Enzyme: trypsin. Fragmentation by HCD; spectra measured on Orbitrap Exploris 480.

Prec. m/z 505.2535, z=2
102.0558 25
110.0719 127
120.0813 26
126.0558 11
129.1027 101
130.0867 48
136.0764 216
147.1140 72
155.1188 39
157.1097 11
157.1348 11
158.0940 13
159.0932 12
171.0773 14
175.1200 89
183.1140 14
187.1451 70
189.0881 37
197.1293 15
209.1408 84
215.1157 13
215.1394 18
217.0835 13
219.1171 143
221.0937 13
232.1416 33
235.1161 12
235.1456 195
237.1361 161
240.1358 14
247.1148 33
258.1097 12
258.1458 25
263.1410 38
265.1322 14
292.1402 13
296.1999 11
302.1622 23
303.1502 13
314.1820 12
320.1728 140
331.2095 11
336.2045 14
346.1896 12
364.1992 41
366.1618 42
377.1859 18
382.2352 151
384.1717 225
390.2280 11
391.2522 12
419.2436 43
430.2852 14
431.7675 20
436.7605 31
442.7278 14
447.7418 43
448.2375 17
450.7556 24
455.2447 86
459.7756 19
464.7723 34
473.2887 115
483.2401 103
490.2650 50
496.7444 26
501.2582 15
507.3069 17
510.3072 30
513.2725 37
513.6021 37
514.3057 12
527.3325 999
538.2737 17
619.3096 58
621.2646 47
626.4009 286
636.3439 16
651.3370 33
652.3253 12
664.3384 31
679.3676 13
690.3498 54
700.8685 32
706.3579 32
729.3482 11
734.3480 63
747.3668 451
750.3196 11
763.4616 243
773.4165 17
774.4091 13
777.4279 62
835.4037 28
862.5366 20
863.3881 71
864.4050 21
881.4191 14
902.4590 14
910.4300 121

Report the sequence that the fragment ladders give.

From precursor m/z 505.2535 and charge 2+, the neutral mass comes to 1008.492 Da.

y series, read from the C-terminus, beginning at water plus a proton (19.018):
y1 175.1200: +156.1022 = R
y 490.2650: +315.1450 = a gap (residues unknown)
y 619.3096: +129.0446 = E
y 690.3498: +71.0402 = A
y 747.3668: +57.0170 = G
y 910.4300: +163.0632 = Y
Delta mass, final y ion to intact peptide (MH+): 99.07 = V

These steps get as far as VYGAE<gap 315.1450>R, leaving the gaps open.

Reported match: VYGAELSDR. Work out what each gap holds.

315.1450: LSD, 315.143 by calculation
Calculated mass 1008.488 Da; observed 1008.492 Da.

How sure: 99%
Ions assigned: y1 175.1200; y4 490.2650; y5 619.3096; y6 690.3498; y7 747.3668; y8 910.4300; b2 263.1410; y1-H2O 157.1097; y1-NH3 158.0940; a2 235.1456; p-NH3++ 496.7444; GAE internal 258.1097; imm. E 102.0558; imm. Y 136.0764
Further peaks fit a co-eluting peptide: M[Oxidation]VHVPVVGR/2 at m/z 505.29, with y2 232.1416; b2 247.1148; y3 331.2095; b3 384.1717; b4 483.2401; y5 527.3325; y6 626.4009; b6 679.3676; y7 763.4616; y8 862.5366